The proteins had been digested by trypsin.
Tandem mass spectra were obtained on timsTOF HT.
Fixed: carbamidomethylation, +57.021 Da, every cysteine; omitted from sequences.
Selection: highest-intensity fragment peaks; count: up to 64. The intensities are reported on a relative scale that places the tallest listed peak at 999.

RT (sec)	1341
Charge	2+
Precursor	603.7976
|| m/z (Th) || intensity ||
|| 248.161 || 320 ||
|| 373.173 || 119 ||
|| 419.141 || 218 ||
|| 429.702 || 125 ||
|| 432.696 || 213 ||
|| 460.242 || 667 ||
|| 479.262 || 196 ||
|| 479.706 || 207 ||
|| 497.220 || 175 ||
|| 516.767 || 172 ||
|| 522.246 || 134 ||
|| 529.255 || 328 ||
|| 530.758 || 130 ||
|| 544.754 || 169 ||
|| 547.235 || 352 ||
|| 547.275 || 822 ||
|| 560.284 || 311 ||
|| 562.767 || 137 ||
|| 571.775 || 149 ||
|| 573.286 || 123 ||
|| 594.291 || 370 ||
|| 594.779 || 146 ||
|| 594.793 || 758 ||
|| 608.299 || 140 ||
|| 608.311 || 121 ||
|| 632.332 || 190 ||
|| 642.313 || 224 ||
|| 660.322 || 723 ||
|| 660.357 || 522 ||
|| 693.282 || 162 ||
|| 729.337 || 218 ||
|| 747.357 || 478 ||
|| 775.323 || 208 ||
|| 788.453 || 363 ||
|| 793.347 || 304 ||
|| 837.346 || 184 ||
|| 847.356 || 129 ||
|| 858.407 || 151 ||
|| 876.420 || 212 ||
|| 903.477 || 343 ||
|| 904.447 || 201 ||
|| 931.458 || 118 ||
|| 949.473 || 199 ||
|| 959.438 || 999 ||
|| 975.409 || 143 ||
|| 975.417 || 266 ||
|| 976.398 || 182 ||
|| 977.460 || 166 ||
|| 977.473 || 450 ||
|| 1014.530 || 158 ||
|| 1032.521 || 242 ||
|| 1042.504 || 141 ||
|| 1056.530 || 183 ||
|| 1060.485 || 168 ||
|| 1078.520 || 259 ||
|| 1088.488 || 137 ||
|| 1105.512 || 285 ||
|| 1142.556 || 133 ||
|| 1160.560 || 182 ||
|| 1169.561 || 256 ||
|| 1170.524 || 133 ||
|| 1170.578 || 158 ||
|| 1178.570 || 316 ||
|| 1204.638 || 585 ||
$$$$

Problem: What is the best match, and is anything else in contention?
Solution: SSEDKISPDTK
Assignment confidence: almost certain, 99%

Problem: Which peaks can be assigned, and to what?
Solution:
- y2, 248.16
- y4, 460.24
- y5, 547.28
- y6, 660.36
- y7, 788.45
- y8, 903.48
- y9, 1032.52
- y9²⁺, 516.77
- y10²⁺, 560.28
- b4, 419.14
- b5, 547.24
- b6, 660.32
- b7, 747.36
- b9, 959.44
- b10, 1060.49
- y5-H2O, 529.26
- y9-H2O, 1014.53
- b6-H2O, 642.31
- b7-H2O, 729.34
- parent-H2O²⁺, 594.79
- int(EDK), 373.17